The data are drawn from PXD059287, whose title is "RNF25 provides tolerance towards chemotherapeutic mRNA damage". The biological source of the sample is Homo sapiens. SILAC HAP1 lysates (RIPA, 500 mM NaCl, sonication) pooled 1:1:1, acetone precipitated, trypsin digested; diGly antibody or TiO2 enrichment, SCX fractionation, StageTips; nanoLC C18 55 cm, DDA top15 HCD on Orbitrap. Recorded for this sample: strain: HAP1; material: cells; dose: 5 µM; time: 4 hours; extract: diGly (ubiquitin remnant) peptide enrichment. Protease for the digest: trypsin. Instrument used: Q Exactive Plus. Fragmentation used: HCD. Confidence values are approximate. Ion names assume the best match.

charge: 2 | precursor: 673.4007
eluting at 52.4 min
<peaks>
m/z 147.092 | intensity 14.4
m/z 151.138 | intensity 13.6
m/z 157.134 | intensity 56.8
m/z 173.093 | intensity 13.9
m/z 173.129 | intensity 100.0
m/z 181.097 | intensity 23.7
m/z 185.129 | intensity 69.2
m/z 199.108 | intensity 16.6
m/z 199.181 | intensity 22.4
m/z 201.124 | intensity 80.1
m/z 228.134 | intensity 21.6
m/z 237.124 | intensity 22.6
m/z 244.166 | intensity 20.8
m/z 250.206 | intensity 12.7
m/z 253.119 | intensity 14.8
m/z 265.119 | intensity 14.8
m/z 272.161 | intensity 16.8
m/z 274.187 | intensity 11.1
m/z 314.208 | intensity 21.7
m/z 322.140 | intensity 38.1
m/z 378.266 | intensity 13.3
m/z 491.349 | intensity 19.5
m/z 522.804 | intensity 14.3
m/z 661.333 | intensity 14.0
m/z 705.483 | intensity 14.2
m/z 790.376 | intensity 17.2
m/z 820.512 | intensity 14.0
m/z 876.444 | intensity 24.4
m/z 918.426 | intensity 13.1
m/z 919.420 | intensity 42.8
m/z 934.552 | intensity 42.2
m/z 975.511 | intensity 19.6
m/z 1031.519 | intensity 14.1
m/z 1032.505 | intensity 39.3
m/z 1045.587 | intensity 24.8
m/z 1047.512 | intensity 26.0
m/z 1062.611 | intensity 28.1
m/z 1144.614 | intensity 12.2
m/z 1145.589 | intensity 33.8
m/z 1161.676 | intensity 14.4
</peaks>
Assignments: y1 +K[+4.0251] at 151.14; y2 +V at 250.21; y3 +Q at 378.27; y4 +L at 491.35; y6 +TL at 705.48; y7 +D at 820.51; y8 +N at 934.55; y9 +Q at 1062.61; y10 +V at 1161.68; b2 +AL at 185.13; y9-NH3 at 1045.59; y9-H2O++ at 522.80; a2 at 157.13
Top hit: ALVQNDTLLQVK[+4.0251], secure, 99%
Mods: a SILAC label on K12; Molecular formula: C59H100[2H]4N16O19; Explained intensity: 32%; Cleavages seen: 9 of 11; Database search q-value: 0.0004; Species: Homo sapiens; Precursor neutral mass: 1344.787 Da